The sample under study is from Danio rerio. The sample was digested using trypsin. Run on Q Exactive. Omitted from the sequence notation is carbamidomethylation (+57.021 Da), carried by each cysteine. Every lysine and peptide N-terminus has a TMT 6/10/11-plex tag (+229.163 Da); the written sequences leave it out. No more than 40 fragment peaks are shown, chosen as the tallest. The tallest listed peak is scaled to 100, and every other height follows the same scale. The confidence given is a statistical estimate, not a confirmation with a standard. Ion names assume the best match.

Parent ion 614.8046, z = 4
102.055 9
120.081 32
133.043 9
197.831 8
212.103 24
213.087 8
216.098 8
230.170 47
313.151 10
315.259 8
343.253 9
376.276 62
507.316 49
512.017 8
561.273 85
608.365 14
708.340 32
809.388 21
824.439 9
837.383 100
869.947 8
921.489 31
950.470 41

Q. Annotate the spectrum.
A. 376.276 y1 | 507.316 y2 | 608.365 y3 | 824.439 y5 | 921.489 y6 | 561.273 b3 | 708.340 b4 | 837.383 b5 | 950.470 b6 | 809.388 a5 | 212.103 internal-PN | 213.087 internal-PD | 216.098 internal-NT | 313.151 internal-PNT | 102.055 imm E | 120.081 imm F | 133.043 imm C(cam) | 230.170 tag ion

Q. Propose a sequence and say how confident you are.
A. SEDFELICPNTPDTTMK
Chance of being right: 99%
Competing matches: none close

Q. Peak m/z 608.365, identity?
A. Ion y3 is the peak at m/z 608.365: the last 3 residues (TMK), charge 1+.

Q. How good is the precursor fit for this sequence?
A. The computed m/z is 614.8077; the error is therefore -5.0 ppm.

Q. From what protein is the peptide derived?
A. Serotransferrin (tfa, B8JL43), residues 554 to 570.

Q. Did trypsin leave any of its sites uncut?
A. The peptide contains none.